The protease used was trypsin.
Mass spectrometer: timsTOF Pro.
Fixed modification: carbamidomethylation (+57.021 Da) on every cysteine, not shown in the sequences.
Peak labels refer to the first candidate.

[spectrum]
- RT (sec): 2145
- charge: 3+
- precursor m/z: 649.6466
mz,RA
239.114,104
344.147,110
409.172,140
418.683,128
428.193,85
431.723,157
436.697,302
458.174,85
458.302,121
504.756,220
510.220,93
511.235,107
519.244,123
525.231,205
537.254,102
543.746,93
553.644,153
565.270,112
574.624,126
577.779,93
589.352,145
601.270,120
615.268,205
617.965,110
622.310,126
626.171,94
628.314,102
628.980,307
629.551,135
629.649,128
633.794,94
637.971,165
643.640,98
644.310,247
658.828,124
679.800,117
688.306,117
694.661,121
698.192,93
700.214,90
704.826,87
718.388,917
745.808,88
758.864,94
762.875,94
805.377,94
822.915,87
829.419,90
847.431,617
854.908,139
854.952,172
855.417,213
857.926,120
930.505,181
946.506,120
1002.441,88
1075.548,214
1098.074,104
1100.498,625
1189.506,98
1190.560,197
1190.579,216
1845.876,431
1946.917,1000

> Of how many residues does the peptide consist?
16 residues.

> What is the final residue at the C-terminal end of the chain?
R (arginine).

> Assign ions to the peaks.
458.302 -> y4; 589.352 -> y5 +M; 718.388 -> y6 +E; 847.431 -> y7 +E; 946.506 -> y8 +V; 1075.548 -> y9 +E; 1190.579 -> y10 +D; 854.908 -> y14++; 1845.876 -> y15 +H; 239.114 -> b2 +TH; 436.697 -> b7++; 1100.498 -> b9 +EV; 615.268 -> b10++ +E; 679.800 -> b11++ +E; 829.419 -> y7-H2O; 822.915 -> y14-CH4SO++; 565.270 -> b5-CH4SO; 428.193 -> b7-NH3++; 628.314 -> precursor-CH4SO+++; 643.640 -> precursor-H2O+++; 1946.917 -> precursor; 344.147 -> DEV internal; 855.417 -> y14++ iso1

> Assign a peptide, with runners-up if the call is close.
THKDM(ox)KDEVEEMVLAR (0.99)

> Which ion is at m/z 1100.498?
The ion at m/z 1100.498 is b9, corresponding to the first 9 residues (THKDMKDEV), charge 1+.

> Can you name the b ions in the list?
b2, b7, b9, b10 and b11.